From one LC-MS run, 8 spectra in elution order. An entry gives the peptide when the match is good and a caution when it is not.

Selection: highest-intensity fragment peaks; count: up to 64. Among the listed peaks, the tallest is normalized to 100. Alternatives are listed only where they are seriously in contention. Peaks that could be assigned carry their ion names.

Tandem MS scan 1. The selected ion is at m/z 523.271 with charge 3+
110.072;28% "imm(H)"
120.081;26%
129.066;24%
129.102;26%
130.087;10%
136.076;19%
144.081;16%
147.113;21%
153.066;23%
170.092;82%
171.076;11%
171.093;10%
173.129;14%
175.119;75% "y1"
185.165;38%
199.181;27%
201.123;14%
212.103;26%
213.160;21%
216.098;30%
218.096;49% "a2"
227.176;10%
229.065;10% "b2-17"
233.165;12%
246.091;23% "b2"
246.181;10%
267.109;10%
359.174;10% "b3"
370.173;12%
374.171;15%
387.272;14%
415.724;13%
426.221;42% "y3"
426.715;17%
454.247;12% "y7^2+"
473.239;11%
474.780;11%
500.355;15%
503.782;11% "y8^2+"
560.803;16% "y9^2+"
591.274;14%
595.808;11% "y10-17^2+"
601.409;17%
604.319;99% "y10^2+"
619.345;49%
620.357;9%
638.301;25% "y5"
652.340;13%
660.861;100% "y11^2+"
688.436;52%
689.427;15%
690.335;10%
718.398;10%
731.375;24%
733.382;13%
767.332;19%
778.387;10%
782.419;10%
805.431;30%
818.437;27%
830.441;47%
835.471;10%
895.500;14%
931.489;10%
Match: NMLSNVLRPDNHR isolated at M+2
Reliability: 0.99
Calculated mass: 1564.7892 Da | Protein: Partitioning defective 6 homolog beta (Pard6b, Q9JK83) | Residues: 114-126

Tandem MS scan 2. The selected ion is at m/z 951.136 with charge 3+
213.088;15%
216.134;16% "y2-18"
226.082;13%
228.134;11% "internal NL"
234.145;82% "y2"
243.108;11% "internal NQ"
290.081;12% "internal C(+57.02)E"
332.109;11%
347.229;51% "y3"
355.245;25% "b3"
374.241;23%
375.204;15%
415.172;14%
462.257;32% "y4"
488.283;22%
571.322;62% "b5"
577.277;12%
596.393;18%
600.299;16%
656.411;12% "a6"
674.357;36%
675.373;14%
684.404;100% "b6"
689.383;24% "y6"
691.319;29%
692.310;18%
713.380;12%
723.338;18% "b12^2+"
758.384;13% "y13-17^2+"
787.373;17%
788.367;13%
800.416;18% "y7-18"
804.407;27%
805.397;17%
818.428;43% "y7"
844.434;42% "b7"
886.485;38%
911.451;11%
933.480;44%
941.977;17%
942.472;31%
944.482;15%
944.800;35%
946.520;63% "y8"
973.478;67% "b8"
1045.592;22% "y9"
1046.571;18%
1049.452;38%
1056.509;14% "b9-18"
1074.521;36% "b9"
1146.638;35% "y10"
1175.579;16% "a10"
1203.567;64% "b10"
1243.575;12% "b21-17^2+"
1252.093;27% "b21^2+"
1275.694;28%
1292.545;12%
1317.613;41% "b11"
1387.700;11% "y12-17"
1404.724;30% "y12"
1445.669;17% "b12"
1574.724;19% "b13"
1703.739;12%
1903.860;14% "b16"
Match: RVVSEIC(+57.02)ETENQEETVKENLDLSK isolated at M+2
Reliability: 0.99
Calculated mass: 2848.3760 Da | Protein: WD repeat and HMG-box DNA-binding protein 1 (Wdhd1, P59328) | Residues: 1074-1097

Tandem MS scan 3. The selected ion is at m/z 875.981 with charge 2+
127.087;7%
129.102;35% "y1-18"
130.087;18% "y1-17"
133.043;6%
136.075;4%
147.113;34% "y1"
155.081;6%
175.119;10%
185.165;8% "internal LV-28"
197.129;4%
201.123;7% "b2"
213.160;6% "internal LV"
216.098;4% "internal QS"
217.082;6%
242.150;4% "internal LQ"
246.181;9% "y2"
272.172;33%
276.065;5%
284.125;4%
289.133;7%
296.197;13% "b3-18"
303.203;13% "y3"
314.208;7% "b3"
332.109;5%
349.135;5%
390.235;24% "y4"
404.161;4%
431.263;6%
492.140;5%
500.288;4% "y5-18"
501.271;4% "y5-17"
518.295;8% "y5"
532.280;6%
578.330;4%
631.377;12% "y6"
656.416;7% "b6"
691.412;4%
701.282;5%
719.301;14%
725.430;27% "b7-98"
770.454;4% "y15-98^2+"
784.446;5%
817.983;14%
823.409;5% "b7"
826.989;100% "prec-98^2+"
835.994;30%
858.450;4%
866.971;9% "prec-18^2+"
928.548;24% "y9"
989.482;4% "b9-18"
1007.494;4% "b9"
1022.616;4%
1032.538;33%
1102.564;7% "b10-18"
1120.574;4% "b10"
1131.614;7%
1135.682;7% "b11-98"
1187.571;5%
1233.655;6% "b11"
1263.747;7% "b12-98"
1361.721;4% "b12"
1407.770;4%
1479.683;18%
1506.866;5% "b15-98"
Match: LSLVSRS(+79.97)PSLLQSGVK
Reliability: 0.95
Calculated mass: 1749.9390 Da | Protein: Myb-binding protein 1A (Mybbp1a, Q7TPV4) | Residues: 1317-1332

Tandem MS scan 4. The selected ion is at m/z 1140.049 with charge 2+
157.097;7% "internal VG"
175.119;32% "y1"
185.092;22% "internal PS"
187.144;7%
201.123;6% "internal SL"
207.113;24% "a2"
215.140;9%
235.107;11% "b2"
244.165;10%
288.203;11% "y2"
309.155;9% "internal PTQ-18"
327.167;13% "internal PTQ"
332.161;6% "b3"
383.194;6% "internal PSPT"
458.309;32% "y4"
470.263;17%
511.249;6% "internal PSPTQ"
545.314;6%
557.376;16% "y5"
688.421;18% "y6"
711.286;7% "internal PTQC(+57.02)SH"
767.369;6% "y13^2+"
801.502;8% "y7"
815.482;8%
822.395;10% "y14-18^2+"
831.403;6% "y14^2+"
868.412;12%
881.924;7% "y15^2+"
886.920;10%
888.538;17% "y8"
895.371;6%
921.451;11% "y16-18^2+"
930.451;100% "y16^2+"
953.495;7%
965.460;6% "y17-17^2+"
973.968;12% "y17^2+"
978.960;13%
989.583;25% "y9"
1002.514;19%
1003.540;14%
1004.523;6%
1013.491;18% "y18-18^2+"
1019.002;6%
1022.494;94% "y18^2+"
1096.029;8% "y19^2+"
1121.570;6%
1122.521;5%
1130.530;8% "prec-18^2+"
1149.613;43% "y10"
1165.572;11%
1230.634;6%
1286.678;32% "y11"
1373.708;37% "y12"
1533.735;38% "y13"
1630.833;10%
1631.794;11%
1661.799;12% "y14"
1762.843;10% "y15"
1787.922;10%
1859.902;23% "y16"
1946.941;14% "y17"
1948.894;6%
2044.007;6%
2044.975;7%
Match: SFPSPTQC(+57.02)SHC(+57.02)TSLMVGLIR isolated at M+1
Reliability: 0.99
Calculated mass: 2277.0704 Da | Protein: Serine/threonine-protein kinase MRCK beta (Cdc42bpb, Q7TT50) | Residues: 1033-1052

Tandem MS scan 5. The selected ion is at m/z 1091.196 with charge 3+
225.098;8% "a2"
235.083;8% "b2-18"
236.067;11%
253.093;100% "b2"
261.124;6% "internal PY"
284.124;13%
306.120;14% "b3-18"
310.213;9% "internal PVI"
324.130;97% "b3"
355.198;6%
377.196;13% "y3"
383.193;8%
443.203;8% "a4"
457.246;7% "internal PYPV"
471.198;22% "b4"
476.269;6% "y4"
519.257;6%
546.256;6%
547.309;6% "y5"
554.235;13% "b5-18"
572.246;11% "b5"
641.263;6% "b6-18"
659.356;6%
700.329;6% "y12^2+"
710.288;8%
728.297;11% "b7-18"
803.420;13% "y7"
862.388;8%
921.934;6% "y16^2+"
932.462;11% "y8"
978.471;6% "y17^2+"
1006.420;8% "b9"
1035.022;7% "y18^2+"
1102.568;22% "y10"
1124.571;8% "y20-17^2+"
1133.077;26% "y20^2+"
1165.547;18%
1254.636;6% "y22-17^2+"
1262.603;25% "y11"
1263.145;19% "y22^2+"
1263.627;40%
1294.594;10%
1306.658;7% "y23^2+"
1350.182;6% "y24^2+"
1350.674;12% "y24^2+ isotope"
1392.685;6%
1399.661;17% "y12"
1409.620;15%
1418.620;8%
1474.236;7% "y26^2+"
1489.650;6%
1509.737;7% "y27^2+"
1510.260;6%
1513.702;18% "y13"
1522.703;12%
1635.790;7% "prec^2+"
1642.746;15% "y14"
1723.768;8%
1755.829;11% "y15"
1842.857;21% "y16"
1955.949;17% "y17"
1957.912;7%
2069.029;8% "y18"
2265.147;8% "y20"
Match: DHAFTSSPYPVILSLENHC(+57.02)GLEQQAVMAR isolated at M+1
Reliability: 0.99
Calculated mass: 3269.5598 Da | Protein: 1-phosphatidylinositol 4,5-bisphosphate phosphodiesterase delta-3 (Plcd3, Q8K2J0) | Residues: 412-440

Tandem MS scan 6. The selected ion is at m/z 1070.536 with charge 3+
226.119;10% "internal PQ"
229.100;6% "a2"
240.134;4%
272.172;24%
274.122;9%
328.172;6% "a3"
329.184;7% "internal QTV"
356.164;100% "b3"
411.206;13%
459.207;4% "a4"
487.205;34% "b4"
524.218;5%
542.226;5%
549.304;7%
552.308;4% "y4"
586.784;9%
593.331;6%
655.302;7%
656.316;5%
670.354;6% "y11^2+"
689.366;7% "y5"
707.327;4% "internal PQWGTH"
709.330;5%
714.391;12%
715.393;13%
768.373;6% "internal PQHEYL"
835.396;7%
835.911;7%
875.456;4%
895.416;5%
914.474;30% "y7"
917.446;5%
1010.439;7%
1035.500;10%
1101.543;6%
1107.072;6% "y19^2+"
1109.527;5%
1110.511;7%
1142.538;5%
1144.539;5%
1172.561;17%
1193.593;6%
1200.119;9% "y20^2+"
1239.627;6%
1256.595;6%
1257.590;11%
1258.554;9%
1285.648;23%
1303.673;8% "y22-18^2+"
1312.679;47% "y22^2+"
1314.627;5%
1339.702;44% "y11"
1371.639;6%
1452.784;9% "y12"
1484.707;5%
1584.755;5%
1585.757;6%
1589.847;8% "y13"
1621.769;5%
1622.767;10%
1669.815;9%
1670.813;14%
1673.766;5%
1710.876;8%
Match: C(+39.99)IVMVPQWGTHQTVHLPSQLPQHEYLK
Reliability: 0.40

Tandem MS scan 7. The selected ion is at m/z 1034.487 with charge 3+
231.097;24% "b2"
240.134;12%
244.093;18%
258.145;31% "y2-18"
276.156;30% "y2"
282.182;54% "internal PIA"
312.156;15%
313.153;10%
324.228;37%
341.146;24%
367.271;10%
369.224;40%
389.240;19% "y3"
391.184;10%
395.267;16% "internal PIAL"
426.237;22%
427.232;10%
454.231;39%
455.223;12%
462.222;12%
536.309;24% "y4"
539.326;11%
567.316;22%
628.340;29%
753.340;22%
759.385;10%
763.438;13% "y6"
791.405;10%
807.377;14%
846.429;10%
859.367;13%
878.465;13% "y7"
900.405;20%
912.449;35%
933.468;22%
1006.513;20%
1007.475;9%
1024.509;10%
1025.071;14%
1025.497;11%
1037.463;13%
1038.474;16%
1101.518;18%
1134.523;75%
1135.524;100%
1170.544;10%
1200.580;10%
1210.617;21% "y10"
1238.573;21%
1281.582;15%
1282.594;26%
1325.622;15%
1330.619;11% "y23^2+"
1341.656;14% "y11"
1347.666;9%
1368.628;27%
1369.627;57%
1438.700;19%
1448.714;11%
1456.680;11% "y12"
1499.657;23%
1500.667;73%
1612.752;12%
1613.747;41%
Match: TEPIALASTMEDKEQDMGFQDNLFLEK isolated at M+1
Reliability: 0.90
Calculated mass: 3099.4417 Da | Protein: Nuclear factor NF-kappa-B p105 subunit (Nfkb1, P25799) | Residues: 474-500

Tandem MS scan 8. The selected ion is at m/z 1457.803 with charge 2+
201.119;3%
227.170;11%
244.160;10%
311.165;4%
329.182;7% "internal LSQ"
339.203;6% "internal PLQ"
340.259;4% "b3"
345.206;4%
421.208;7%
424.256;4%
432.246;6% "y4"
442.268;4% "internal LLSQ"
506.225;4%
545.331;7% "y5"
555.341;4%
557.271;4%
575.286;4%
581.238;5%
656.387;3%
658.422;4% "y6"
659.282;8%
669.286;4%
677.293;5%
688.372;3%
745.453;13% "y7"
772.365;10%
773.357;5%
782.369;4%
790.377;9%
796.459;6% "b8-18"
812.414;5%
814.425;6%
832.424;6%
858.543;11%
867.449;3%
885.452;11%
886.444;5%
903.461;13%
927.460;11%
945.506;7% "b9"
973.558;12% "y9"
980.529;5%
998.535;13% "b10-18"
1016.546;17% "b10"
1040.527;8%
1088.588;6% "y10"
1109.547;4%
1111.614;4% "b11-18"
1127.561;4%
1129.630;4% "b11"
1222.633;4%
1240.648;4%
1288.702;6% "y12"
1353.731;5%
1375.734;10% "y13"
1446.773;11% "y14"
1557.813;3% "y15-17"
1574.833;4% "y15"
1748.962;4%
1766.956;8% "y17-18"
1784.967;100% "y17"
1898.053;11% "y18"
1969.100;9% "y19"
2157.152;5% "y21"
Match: ILLSQTTGMAIPLQASSLDDISLLSTPK isolated at M+1
Reliability: 0.99
Calculated mass: 2912.5780 Da | Protein: Nucleoprotein TPR (Tpr, F6ZDS4) | Residues: 690-717

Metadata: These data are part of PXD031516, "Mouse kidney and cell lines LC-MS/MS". The sample material stems from Mus musculus. The sample: genotype: wild type. Digest: trypsin. Fragmentation = HCD.